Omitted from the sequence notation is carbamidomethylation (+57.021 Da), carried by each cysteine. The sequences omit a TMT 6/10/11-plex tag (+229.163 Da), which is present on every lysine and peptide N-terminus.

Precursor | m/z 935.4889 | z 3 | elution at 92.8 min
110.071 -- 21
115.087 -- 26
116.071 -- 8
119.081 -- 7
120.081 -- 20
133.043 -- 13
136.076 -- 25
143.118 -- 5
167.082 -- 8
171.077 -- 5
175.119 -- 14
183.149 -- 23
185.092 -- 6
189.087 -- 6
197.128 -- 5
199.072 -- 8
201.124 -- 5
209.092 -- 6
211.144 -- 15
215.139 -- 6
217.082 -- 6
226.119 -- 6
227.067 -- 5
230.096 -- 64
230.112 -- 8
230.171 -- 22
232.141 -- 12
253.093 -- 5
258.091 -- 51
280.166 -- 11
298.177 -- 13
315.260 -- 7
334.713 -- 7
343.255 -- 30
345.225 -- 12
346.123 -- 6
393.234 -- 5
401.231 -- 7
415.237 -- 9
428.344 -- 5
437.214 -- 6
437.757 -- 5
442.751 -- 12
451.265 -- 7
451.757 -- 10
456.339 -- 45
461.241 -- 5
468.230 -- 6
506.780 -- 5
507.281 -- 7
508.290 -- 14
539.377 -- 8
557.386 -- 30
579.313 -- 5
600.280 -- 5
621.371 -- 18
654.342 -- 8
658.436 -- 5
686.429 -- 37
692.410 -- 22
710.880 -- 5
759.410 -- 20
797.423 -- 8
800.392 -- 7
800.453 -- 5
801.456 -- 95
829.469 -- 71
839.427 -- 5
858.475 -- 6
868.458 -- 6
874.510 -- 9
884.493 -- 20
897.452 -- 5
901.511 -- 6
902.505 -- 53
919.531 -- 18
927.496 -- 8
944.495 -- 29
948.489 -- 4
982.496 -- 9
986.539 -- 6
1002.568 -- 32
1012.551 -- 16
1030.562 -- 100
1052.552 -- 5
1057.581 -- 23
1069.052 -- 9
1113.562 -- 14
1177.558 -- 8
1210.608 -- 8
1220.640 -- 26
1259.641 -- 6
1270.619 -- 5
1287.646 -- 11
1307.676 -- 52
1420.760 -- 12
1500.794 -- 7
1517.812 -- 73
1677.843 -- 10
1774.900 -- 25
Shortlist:
- LITEDTQPCPLSYLDHALYLGR	99%
PTMs: only the fixed ones | Formula: C123[13C]4H199N30[15N]O38S | Precursor error: +1.1 ppm | Explained intensity: 81% | Bond coverage: 21 of 21 | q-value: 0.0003 | Order not fixed by the main ion series: none
Peak annotations: imm H 110.071, imm C(cam) 133.043, imm Y 136.076, y1 175.119, int(PL-CO) 183.149, int(DT-CO) 189.087, int(IT-H2O) 197.128, int(DT-H2O) 199.072, int(LS) 201.124, int(PL) 211.144, int(IT) 215.139, int(DT) 217.082, int(QP) 226.119, int(PC-CO) 230.096, int(TQ) 230.112, intact tag 230.171, y2 232.141, int(DH) 253.093, int(PC) 258.091, int(PLS-H2O) 280.166, int(PLS) 298.177, a1 315.260, b1 343.255, y3 345.225, int(TED) 346.123, y7²⁺ 415.237, a2 428.344, int(LDHA) 437.214, b2 456.339, int(PLSY) 461.241, int(PCPL) 468.230, y4 508.290, b3-H2O 539.377, b3 557.386, y5 621.371, y11²⁺ 654.342, a4 658.436, b4 686.429, y6 692.410, y12²⁺ 710.880, y13²⁺ 759.410, b5 801.456, y7 829.469, y14²⁺ 839.427, a6 874.510, b6-H2O 884.493, b6 902.505, y8 944.495, a7 1002.568, b7-H2O 1012.551, b7 1030.562, y9 1057.581, y10 1220.640, a9 1259.641, b9-NH3 1270.619, b9 1287.646, y11 1307.676, y12 1420.760, y13-NH3 1500.794, y13 1517.812, y14 1677.843, y15 1774.900

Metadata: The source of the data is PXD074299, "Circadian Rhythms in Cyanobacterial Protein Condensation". Sample source (organism): Synechococcus elongatus PCC 7942 = FACHB-805. Conditions of this sample: strain: PCC 7942; time: dawn; extract: insoluble pellet fraction. enzyme=trypsin. Spectra from Orbitrap Fusion Lumos, fragmentation method HCD.